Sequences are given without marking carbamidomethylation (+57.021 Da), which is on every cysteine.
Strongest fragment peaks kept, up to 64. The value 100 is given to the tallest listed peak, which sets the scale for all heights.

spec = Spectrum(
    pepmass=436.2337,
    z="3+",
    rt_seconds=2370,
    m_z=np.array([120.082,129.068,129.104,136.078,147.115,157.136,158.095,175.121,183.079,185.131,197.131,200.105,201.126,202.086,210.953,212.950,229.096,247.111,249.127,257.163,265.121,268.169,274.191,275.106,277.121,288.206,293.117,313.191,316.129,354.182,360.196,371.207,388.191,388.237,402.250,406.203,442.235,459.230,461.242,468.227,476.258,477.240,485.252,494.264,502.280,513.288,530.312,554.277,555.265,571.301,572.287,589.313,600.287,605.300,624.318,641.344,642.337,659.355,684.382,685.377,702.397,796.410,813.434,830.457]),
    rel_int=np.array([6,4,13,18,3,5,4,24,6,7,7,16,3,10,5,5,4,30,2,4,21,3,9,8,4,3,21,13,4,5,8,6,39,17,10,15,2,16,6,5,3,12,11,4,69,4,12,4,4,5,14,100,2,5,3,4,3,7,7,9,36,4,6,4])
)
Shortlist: {"EYLAQLSNNVR": 0.99}
Chemical formula: C56H91N17O19; Error: +8.8 ppm; Intensity explained: 75%; Protein match: Divergent protein kinase domain 2A (DIPK2A, Q8NDZ4); Taxon: Homo sapiens; Observed mass: 1305.679 Da; Order not fixed by the main ion series: E1-Y2
Ions assigned:
136.08 immonium Y
157.14 internal LA-CO
158.10 y1-NH3
175.12 y1
185.13 internal LA
200.11 internal AQ
201.13 internal LS
202.09 internal SN
229.10 internal NN
257.16 y2-NH3
265.12 a2
274.19 y2
275.11 b2-H2O
293.12 b2
313.19 internal LAQ
316.13 internal SNN
371.21 y3-NH3
388.19 b3-H2O
388.24 y3
406.20 b3
459.23 b4-H2O
476.26 internal YLAQ
477.24 b4
485.25 y4-NH3
502.28 y4
571.30 y5-H2O
572.29 y5-NH3
589.31 y5
605.30 b5
684.38 y6-H2O
685.38 y6-NH3
702.40 y6
813.43 y7-NH3
830.46 y7

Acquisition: Species of origin: Homo sapiens. Protease for the digest: trypsin. Fragmentation | HCD.